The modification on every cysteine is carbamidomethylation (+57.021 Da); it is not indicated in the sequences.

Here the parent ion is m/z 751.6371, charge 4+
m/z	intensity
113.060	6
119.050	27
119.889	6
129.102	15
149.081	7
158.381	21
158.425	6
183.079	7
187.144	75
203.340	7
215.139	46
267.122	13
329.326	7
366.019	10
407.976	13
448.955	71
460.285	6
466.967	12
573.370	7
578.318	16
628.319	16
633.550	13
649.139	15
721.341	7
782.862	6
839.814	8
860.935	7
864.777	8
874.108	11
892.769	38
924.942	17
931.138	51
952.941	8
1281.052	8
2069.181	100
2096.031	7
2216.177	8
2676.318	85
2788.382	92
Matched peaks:
460.285: y4
573.370: y5
578.318: y11++
2676.318: y27
892.769: y27+++
215.139: b2
860.935: b17++
924.942: b19++
187.144: a2
What it could be:
  TIIGFGSPNKAGTHDSHGAPLGDAEIALTR 60%

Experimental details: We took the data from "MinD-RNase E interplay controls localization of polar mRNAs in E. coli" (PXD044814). The biological material was derived from Escherichia coli. Experimental condition: strain: chi1488 (minicell-producing); material: minicells (cell poles); extract: anti-GFP pull-down of MS2-GFP-bound RNA, on-bead tryptic digest. Proteins were digested with trypsin. Note that the instrument was Q Exactive Plus. Where isotope peaks gave a fragment's charge, it was converted to its singly charged m/z.